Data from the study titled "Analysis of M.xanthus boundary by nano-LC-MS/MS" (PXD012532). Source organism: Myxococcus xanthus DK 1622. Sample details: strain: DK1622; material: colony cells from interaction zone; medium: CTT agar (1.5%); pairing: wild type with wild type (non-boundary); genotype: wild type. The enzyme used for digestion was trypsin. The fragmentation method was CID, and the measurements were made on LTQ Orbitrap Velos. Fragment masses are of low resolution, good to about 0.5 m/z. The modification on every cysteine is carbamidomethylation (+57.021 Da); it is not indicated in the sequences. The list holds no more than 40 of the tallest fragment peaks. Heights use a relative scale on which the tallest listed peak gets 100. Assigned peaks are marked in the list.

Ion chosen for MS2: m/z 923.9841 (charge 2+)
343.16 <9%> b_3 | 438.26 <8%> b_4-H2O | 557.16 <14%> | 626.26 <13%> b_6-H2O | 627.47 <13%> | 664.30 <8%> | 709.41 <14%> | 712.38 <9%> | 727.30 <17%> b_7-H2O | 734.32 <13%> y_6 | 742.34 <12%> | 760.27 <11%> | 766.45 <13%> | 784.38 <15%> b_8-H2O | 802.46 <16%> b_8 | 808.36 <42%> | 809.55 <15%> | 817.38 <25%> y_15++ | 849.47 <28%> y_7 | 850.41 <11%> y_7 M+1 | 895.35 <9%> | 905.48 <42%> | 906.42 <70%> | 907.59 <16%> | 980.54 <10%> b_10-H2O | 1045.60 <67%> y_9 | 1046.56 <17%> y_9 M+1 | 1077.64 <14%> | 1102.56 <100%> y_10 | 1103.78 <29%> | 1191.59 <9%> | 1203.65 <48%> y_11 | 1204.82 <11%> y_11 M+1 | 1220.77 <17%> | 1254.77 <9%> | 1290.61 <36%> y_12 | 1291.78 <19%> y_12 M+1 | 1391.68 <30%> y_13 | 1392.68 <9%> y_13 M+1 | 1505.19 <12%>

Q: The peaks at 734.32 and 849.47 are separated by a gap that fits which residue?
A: The gap equals 115.15 and corresponds to aspartate (D), which has a residue mass of 115.03.

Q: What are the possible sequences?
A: TIQLTSTGPVDLM[Oxidation]DLAR (confident, 99%)

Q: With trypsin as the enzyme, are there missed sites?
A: No missed sites.

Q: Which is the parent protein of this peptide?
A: Lipoprotein (MXAN_6367, Q1CYN2), residues 125 to 141.

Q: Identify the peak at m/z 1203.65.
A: Assignment for m/z 1203.65: y_11, i.e. the last 11 residues (TGPVDLMDLAR), charge 1+.